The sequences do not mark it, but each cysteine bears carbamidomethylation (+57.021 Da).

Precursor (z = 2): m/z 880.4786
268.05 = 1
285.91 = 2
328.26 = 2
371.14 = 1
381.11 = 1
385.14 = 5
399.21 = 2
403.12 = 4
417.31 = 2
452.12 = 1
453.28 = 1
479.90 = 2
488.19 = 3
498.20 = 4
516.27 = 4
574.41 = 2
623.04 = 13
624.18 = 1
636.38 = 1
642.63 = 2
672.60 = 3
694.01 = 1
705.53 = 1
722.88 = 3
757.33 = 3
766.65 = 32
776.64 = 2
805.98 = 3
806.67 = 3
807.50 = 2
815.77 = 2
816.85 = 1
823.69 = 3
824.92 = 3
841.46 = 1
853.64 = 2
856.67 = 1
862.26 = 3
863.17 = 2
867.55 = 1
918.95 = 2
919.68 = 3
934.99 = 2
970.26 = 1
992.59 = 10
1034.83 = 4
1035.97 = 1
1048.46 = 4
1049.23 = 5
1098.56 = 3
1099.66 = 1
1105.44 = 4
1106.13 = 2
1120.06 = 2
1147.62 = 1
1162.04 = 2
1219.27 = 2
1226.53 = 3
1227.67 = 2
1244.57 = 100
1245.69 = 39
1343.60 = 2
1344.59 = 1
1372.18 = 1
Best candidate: IDSTVPVEITMGELKK [high, 99%]
Modifications: none
Elemental formula: C77H134N18O26S
Theoretical neutral mass: 1758.9437 Da
Precursor mass error: -0.6 ppm
Intensity explained: 65%
Bond coverage: 6 of 15
Protein match: Probable aldo-keto reductase 3 (Os04g0339400, Q7XQ45)
Protein positions: 140-155
Protein's organism: Oryza sativa
Fragment assignments:
268.05 = 1 [?]
285.91 = 2 [?]
328.26 = 2 [?]
371.14 = 1 [?]
381.11 = 1 [?]
385.14 = 5 [?]
399.21 = 2 [?]
403.12 = 4 [?]
417.31 = 2 [b(4)]
452.12 = 1 [?]
453.28 = 1 [?]
479.90 = 2 [?]
488.19 = 3 [a(5)]
498.20 = 4 [b(5)-H2O]
516.27 = 4 [b(5)]
574.41 = 2 [?]
623.04 = 13 [y(11)(2+)]
624.18 = 1 [?]
636.38 = 1 [?]
642.63 = 2 [?]
672.60 = 3 [y(12)(2+)]
694.01 = 1 [?]
705.53 = 1 [?]
722.88 = 3 [y(13)(2+)]
757.33 = 3 [?]
766.65 = 32 [y(14)(2+)]
776.64 = 2 [?]
805.98 = 3 [?]
806.67 = 3 [?]
807.50 = 2 [?]
815.77 = 2 [?]
816.85 = 1 [?]
823.69 = 3 [?]
824.92 = 3 [?]
841.46 = 1 [?]
853.64 = 2 [?]
856.67 = 1 [?]
862.26 = 3 [?]
863.17 = 2 [?]
867.55 = 1 [?]
918.95 = 2 [?]
919.68 = 3 [y(8)]
934.99 = 2 [?]
970.26 = 1 [?]
992.59 = 10 [?]
1034.83 = 4 [?]
1035.97 = 1 [?]
1048.46 = 4 [y(9)]
1049.23 = 5 [?]
1098.56 = 3 [?]
1099.66 = 1 [?]
1105.44 = 4 [?]
1106.13 = 2 [?]
1120.06 = 2 [?]
1147.62 = 1 [?]
1162.04 = 2 [?]
1219.27 = 2 [?]
1226.53 = 3 [?]
1227.67 = 2 [?]
1244.57 = 100 [y(11)]
1245.69 = 39 [y(11)+i]
1343.60 = 2 [y(12)]
1344.59 = 1 [y(12)+i]
1372.18 = 1 [?]

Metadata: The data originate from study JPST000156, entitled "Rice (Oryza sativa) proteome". The sample is from Oryza sativa. Conditions of this sample: material: undifferentiated cultured cells; extract: tryptic digest. Digestion protease: trypsin. Spectra were acquired on LTQ Orbitrap. Low-resolution MS/MS; allow 0.5 m/z on fragment masses.